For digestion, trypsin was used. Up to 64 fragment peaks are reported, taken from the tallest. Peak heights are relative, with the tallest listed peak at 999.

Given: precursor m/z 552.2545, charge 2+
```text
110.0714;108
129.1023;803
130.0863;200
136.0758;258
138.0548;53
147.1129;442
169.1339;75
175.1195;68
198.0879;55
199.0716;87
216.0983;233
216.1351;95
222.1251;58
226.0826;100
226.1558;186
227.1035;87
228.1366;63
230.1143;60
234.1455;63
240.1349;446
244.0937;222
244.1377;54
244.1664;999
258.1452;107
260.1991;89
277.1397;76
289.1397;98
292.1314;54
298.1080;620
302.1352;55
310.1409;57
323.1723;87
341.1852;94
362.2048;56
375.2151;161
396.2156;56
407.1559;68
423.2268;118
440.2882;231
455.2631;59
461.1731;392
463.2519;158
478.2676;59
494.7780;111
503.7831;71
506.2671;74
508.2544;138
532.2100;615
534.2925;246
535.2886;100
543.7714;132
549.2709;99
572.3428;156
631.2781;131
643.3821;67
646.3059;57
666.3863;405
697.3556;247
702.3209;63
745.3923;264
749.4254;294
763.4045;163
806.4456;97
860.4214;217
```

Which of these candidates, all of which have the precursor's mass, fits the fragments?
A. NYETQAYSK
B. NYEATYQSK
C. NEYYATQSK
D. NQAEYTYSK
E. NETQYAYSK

C, i.e. NEYYATQSK.

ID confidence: 99%
Ion assignments: 129.10 [y(1)-H2O], 130.09 [y(1)-NH3], 136.08 [imm. Y], 147.11 [y(1)], 216.10 [a(2)], 216.14 [y(2)-H2O], 226.08 [b(2)-H2O], 234.15 [y(2)], 244.09 [b(2)], 362.20 [y(3)], 407.16 [b(3)], 463.25 [y(4)], 534.29 [y(5)], 697.36 [y(6)], 860.42 [y(7)]